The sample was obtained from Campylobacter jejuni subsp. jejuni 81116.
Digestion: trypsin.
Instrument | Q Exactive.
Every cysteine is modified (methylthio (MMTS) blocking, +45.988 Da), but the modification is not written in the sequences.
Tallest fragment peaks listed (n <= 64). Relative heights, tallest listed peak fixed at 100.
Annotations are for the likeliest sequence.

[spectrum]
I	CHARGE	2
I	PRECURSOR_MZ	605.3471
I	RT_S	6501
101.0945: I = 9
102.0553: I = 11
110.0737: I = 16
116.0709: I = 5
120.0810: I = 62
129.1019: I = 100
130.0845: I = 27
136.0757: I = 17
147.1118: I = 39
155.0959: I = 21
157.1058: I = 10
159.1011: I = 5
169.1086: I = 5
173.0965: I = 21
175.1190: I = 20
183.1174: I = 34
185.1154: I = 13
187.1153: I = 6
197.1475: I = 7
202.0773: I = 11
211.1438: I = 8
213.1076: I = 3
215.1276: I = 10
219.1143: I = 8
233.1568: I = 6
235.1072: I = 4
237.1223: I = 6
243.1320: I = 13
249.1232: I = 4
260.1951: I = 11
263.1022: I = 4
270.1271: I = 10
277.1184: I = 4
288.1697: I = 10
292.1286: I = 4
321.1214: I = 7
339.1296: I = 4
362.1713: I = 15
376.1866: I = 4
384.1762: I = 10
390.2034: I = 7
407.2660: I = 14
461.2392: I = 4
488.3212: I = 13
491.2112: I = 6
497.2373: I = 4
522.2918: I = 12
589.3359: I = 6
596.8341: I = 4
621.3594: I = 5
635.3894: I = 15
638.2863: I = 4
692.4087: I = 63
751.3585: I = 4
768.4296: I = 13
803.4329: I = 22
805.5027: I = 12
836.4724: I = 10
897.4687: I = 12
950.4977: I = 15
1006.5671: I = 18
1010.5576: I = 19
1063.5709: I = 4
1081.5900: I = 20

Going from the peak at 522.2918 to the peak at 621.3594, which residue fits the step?
Gap: 99.0676 | Match: valine (V) | Residue mass: 99.0684

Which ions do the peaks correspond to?
147.1118 y1
260.1951 y2
407.2660 y3
522.2918 y4
621.3594 y5
768.4296 y6
897.4687 y7
1010.5576 y8
1081.5900 y9
589.3359 b5
803.4329 b7
950.4977 b8
1063.5709 b9
129.1019 y1-H2O
130.0845 y1-NH3
596.8341 parent-NH3++
362.1713 int FVD
376.1866 int EFV
390.2034 int LEF
461.2392 int ALEF
491.2112 int EFVD
102.0553 imm. E
120.0810 imm. F

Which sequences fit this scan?
  KALEFVDFIK (0.99)

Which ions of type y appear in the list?
y1, y2, y3, y4, y5, y6, y7, y8 and y9.

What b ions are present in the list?
b5, b7, b8 and b9.

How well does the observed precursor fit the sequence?
That is an error of -0.7 ppm, since the calculated m/z is 605.3475.

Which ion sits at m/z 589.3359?
Peak at m/z 589.3359, assigned b5: the first 5 residues (KALEF), charge 1+.